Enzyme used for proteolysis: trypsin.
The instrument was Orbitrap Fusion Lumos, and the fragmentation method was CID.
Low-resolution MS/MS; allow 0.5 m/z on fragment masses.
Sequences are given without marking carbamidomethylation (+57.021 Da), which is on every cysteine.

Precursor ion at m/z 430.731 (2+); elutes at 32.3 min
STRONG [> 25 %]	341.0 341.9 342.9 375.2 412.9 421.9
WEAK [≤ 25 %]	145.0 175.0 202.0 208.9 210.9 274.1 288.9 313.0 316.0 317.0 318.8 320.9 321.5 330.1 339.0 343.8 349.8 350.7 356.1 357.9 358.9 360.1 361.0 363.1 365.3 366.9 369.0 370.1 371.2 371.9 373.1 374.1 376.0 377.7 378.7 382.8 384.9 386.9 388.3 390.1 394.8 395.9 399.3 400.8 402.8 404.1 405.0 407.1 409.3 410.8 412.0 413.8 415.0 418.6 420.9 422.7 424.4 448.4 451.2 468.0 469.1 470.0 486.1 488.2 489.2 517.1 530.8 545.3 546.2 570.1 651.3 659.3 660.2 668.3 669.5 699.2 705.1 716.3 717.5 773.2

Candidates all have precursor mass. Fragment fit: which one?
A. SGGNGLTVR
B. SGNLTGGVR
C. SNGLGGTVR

A

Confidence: 99%
Fragment assignments: b2 (145.0); y1 (175.0); y2 (274.1); b4 (316.0); b5-17 (356.1); b5 (373.1); y3 (375.2); y3 13C (376.0); prec-18^2 (421.9); b6-17 (469.1); b6-17 13C (470.0); b6 (486.1); y4 (488.2); y4 13C (489.2); y5 (545.3); y5 13C (546.2); y6 (659.3); y6 13C (660.2); b8-18 (668.3); y7 (716.3); y7 13C (717.5)